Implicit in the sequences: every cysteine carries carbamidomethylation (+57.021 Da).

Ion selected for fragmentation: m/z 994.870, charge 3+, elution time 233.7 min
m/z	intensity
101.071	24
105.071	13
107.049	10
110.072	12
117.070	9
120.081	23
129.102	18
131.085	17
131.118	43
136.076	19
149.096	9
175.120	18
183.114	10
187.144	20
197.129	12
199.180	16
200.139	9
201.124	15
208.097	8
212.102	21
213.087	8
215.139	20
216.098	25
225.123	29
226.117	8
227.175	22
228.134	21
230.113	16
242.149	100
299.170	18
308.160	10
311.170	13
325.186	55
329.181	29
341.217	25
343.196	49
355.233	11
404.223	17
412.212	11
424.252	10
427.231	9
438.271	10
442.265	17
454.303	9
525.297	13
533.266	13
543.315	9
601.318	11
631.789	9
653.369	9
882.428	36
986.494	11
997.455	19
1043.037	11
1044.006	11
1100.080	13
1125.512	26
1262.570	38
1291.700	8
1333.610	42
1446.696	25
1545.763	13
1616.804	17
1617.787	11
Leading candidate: IQTLSQLLLNLQAVIAHQDSYVETQR at M+1
Match probability: 65%
Other possibilities: IQTLSQ(deam)LLLNLQAVIAHQDSYVETQR [20%]
Taxon: Homo sapiens | Neutral mass: 2981.588 Da (M+1 peak)
Fragment ions for the leading candidate: 175.120 y1; 404.223 y3; 533.266 y4; 882.428 y7; 997.455 y8; 1125.512 y9; 1262.570 y10; 631.789 y10^2; 1333.610 y11; 1446.696 y12; 1545.763 y13; 1616.804 y14; 986.494 y17^2; 1043.037 y18^2; 242.149 b2; 343.196 b3; 543.315 b5; 308.160 y5-NH3^2; 225.123 b2-NH3; 325.186 b3-H2O; 438.271 b4-H2O; 525.297 b5-H2O; 183.114 internal-LS-H2O; 187.144 internal-TL-CO; 197.129 internal-TL-H2O; 199.180 internal-LL-CO; 200.139 internal-LN-CO; 201.124 internal-LS; 212.102 internal-QT-H2O; 215.139 internal-TL; 216.098 internal-SQ; 227.175 internal-LL; 228.134 internal-LN; 230.113 internal-QT; 299.170 internal-QAV; 311.170 internal-LSQ-H2O; 329.181 internal-LSQ; 341.217 internal-LLN; 355.233 internal-QLL; 427.231 internal-NLQA; 442.265 internal-LSQL; 454.303 internal-LLLN; 101.071 immonium Q; 110.072 immonium H; 136.076 immonium Y

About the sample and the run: The sample was prepared from Homo sapiens. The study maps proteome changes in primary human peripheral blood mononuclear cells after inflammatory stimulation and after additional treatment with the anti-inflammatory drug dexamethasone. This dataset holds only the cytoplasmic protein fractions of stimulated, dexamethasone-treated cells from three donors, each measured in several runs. Experimental condition: material: peripheral blood mononuclear cells; treatment: inflammatory stimulation plus dexamethasone; extract: cytoplasmic proteins. The enzyme used for digestion was trypsin. MS/MS fragmentation: HCD.